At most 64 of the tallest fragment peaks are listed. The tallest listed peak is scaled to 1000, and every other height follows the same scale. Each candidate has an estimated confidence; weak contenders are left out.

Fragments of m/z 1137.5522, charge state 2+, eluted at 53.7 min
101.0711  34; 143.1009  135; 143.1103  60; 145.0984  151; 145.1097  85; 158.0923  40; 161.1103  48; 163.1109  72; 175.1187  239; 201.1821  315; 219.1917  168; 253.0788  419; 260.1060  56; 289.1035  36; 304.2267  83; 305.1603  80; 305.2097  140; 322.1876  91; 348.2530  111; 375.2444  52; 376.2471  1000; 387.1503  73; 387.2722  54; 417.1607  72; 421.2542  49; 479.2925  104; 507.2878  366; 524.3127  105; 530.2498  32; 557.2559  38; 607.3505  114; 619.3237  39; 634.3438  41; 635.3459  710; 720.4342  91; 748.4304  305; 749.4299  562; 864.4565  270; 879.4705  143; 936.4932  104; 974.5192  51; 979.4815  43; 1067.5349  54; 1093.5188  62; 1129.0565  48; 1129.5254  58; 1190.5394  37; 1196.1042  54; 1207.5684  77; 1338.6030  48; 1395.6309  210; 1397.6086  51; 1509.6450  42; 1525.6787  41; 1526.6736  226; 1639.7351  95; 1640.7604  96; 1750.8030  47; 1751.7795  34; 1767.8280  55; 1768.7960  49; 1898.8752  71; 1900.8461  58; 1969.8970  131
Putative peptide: (+304.21)-AMQIMGMNNDDIQSVFR (99%)
Mods: an iTRAQ 8-plex tag on the N-terminus
Formula: C88[13C]7H156N27[15N]O30S3
Calculated mass: 2273.0909 Da
Matched intensity: 68%
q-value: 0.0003
Precursor neutral mass: 2273.090 Da
Peaks accounted for: 376.2471: b1; 635.3459: b3; 749.4299: y6; 507.2878: b2; 748.4304: b4; 864.4565: y7; 175.1187: y1; 1526.6736: y13; 1395.6309: y12; 879.4705: b5; 305.2097: tag ion; 607.3505: a3; 348.2530: a1; 479.2925: a2; 936.4932: b6; 1639.7351: y14; 322.1876: y2; 720.4342: a4; 305.1603: y2-NH3; 1207.5684: y10; 1898.8752: y16; 1093.5188: y9; 260.1060: internal-MQ; 1767.8280: y15; 1067.5349: b7; 421.2542: y3; 1338.6030: y11; 1750.8030: y15-NH3; 979.4815: y8; 1509.6450: y13-NH3; 1525.6787: b11; 158.0923: y1-NH3; 619.3237: y5-NH3; 1190.5394: y10-NH3; 101.0711: immonium Q

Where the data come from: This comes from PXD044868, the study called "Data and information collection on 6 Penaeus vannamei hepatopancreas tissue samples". Sample from Penaeus vannamei. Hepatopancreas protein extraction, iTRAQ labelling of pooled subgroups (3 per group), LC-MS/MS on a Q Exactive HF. Recorded for this sample: material: hepatopancreas; treatment: white spot syndrome virus infection; time: 12 h post infection. Peptides were generated by digestion with trypsin. Instrument: Q Exactive HF.